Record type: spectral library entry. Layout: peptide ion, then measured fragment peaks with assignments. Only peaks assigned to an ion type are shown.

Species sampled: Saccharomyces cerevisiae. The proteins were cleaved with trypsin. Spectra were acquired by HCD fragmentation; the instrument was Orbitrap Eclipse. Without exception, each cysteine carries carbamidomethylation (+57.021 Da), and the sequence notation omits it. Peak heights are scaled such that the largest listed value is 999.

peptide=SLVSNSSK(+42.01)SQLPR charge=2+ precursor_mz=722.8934
```text
  126.092 <110> imm. K(ac)-NH3
  159.113 <17> VS-CO internal
  173.129 <602> a2
  175.120 <87> y1
  187.108 <72> VS internal
  201.124 <624> b2
  202.083 <52> SN internal
  240.135 <19> SK(+42.01)-H2O internal
  255.146 <25> y2-NH3
  258.145 <21> SK(+42.01) internal
  272.173 <432> y2
  282.182 <18> b3-H2O
  289.116 <34> SNS internal
  300.193 <155> b3
  369.214 <43> b4-H2O
  385.257 <129> y3
  387.225 <45> b4
  388.183 <20> VSNS internal
  463.758 <33> y8-H2O^2
  483.256 <19> b5-H2O
  513.316 <100> y4
  564.297 <31> y10-H2O^2
  564.789 <46> y10-NH3^2
  571.277 <18> b6-NH3
  588.300 <30> b6
  600.348 <289> y5
  622.836 <21> y11^2
  770.454 <183> y6
  857.485 <381> y7
  926.510 <31> y8-H2O
  944.517 <476> y8
  1041.538 <55> y9-NH3
  1058.561 <359> y9
  1127.581 <56> y10-H2O
  1128.571 <163> y10-NH3
  1145.592 <999> y10
  1226.660 <22> y11-H2O
  1227.638 <39> y11-NH3
  1244.663 <246> y11
```
Estimated confidence: very strong

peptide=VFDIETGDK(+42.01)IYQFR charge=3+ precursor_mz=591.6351
```text
  175.120 <253> y1
  219.150 <217> a2
  322.188 <133> y2
  362.173 <207> b3
  450.247 <196> y3
  613.310 <999> y4
  726.394 <454> y5
  896.500 <81> y6
  1068.547 <129> y8
  1169.597 <89> y9
```
Estimated confidence: very strong

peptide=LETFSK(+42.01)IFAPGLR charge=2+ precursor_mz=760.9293
```text
  175.119 <112> y1
  215.140 <228> a2
  221.129 <135> TF-CO internal
  240.135 <63> SK(+42.01)-H2O internal
  243.135 <349> b2
  249.124 <65> TF internal
  256.203 <31> K(+42.01)I-CO internal
  258.146 <82> SK(+42.01) internal
  284.198 <30> K(+42.01)I internal
  326.172 <161> b3-H2O
  336.157 <31> TFS internal
  344.183 <188> b3
  345.226 <61> y3
  353.219 <65> SK(+42.01)I-H2O internal
  371.230 <61> SK(+42.01)I internal
  387.204 <70> FSK(+42.01)-H2O internal
  405.214 <65> FSK(+42.01) internal
  425.252 <110> y4-NH3
  442.279 <755> y4
  473.241 <36> b4-H2O
  506.262 <39> TFSK(+42.01) internal
  513.316 <458> y5
  518.299 <35> FSK(+42.01)I internal
  630.859 <48> y11-H2O^2
  660.385 <999> y6
  730.379 <67> b6-H2O
  748.394 <41> b6
  773.469 <768> y7
  843.462 <34> b7-H2O
  943.574 <355> y8
  1012.596 <35> y9-H2O
  1030.606 <796> y9
  1177.675 <286> y10
  1278.723 <343> y11
```
Estimated confidence: very strong